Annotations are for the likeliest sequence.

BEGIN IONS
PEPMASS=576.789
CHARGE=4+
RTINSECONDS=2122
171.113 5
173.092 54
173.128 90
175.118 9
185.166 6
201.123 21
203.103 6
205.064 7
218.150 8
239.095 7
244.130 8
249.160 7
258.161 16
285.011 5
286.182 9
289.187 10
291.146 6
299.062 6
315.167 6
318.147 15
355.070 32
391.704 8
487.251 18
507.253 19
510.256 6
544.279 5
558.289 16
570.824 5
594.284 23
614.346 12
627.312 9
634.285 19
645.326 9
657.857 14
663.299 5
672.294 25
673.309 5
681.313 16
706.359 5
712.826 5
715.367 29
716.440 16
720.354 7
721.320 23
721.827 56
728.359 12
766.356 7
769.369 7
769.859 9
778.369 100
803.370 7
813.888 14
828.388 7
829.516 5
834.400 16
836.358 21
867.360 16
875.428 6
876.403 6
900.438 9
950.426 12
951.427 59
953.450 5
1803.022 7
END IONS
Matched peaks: 218.150 y2 +AK, 289.187 y3 +A, 716.440 y8, 829.516 y9 +I, 570.824 y12++ +SSH, 614.346 y13++ +S, 657.857 y14++ +S, 715.367 y15++ +D, 244.130 b2 +KD, 487.251 b5 +SGV, 558.289 b6 +A, 645.326 b7 +S, 201.123 y2-NH3, 706.359 y15-H2O++, 900.438 y19-H2O++, 627.312 b7-H2O, 728.359 b8-H2O, 315.167 int. SGVA
Shortlist:
  KDSGVASTEDSSSSHITAAAIAAK (firm)
Modified residues: none
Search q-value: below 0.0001
Protein: Gephyrin (GPHN, Q9NQX3)
Location: 220-243
Precursor neutral mass: 2303.127 Da

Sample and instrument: This one is from Homo sapiens. Recorded for this sample: strain: HEK293; material: cell lysate; extract: GFP-Trap affinity pull-down. The protease used was trypsin. Precursors were fragmented using HCD; instrument: Q Exactive HF-X.